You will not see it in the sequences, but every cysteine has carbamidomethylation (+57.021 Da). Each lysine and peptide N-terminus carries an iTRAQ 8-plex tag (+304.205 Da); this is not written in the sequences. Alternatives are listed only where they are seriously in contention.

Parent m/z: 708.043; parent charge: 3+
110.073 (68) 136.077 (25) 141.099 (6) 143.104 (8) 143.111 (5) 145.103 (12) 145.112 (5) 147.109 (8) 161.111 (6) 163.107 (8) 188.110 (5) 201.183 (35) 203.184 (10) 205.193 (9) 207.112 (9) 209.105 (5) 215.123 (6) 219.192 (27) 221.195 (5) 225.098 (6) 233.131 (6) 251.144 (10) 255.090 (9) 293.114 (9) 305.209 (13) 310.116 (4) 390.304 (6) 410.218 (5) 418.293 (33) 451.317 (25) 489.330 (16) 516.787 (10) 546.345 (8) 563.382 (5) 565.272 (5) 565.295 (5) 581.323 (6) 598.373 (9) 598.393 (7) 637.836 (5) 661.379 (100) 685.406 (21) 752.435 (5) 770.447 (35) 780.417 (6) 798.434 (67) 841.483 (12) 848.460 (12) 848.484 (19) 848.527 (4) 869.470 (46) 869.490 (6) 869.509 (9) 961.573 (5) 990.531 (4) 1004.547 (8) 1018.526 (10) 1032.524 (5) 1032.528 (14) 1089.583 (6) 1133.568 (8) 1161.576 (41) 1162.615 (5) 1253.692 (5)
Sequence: LAGDHAYEIYSFK [very high, 99%]
Calculated monoisotopic mass: 2121.1356 Da
Intensity explained: 60%
Bond coverage: 12 of 12
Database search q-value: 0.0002
Observed mass: 2121.107 Da
Order not fixed by the main ion series: none
Annotated peaks: 451.317: y1; 598.393: y2; 685.406: y3; 848.484: y4; 961.573: y5; 1253.692: y7; 418.293: b1; 489.330: b2; 546.345: b3; 661.379: b4; 798.434: b5; 869.470: b6; 1032.528: b7; 1161.576: b8; 637.836: b9 2+; 780.417: b5-H2O; 390.304: a1; 841.483: a6; 293.114: internal-YE; 110.073: Imm-H; 136.077: Imm-Y; 305.209: intact tag

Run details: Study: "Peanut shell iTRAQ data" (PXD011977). The sample was prepared from Arachis hypogaea. Recorded for this sample: run type: fraction series; material: shell; extract: high-pH reversed-phase peptide fraction; itraq channels: mixed treatment conditions. The protease here was trypsin. Instrument: TripleTOF 5600.